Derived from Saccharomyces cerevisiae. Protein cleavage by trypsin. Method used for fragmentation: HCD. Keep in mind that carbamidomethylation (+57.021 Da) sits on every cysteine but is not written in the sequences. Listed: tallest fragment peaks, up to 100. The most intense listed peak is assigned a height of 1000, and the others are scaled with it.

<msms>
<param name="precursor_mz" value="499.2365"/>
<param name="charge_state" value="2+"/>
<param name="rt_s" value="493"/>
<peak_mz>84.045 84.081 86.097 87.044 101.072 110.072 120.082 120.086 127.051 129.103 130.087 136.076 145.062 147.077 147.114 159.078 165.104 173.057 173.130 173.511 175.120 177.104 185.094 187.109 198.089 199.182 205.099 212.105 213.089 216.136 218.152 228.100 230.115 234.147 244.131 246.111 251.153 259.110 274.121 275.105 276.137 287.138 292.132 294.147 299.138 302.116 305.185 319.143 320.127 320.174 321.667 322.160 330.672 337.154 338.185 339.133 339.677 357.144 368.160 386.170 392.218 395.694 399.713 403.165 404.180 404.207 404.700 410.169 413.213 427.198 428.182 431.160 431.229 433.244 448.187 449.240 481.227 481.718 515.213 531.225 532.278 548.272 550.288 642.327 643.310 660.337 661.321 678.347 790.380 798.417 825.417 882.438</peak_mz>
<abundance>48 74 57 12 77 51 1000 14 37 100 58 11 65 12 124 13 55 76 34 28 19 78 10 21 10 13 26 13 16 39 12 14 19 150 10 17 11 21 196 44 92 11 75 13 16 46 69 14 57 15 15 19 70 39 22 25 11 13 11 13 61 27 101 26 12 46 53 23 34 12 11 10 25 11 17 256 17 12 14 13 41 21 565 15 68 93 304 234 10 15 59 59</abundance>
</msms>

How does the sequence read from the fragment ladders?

The precursor m/z of 499.2365 at charge 2+ translates to a neutral mass of 996.458 Da.

Here is the y series, read from the C-terminus and starting from water plus a proton (19.018):
y1 147.114: +128.096 = K
y2 234.147: +87.033 = S
y3 305.185: +71.038 = A
y4 392.218: +87.033 = S
y5 449.240: +57.022 = G
y6 550.288: +101.048 = T
y7 678.347: +128.059 = Q
y8 825.417: +147.070 = F
y9 882.438: +57.021 = G
Step from the last y ion to MH+: 115.03 = perhaps D

b fragments, read from the N-terminus, starting with one proton (1.007):
b2 173.057: +172.050 = a mass that would fit D + G
b3 320.127: +147.070 = F
b4 448.187: +128.060 = Q

What the steps support is [115.03]GFQTGSASK; they leave the rest open.

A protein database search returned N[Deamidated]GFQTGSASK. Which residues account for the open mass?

Gap 115.03 -> N[Deamidated] (115.027)
Whole peptide: calculated 996.451 Da, measured 996.458.

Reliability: 99%
Peak annotations: 84.045 (imm. Q-NH3) | 84.081 (imm. K-NH3) | 101.072 (imm. Q) | 120.082 (imm. F) | 129.103 (y1-H2O) | 130.087 (y1-NH3) | 145.062 (a2) | 147.114 (y1) | 159.078 (internal-TG) | 173.057 (b2) | 177.104 (internal-GF-CO) | 205.099 (internal-GF) | 212.105 (internal-QT-H2O) | 216.136 (y2-H2O) | 228.100 (internal-TGS-H2O) | 230.115 (internal-QT) | 234.147 (y2) | 246.111 (internal-TGS) | 276.137 (internal-FQ) | 287.138 (internal-QTG) | 292.132 (a3) | 302.116 (b3-H2O) | 305.185 (y3) | 320.127 (b3) | 330.672 (y7-H2O(2+)) | 339.677 (y7(2+)) | 392.218 (y4) | 404.207 (y8-H2O(2+)) | 404.700 (y8-NH3(2+)) | 413.213 (y8(2+)) | 431.160 (b4-NH3) | 431.229 (y5-H2O) | 448.187 (b4) | 449.240 (y5) | 531.225 (b5-H2O) | 532.278 (y6-H2O) | 550.288 (y6) | 660.337 (y7-H2O) | 661.321 (y7-NH3) | 678.347 (y7) | 825.417 (y8) | 882.438 (y9)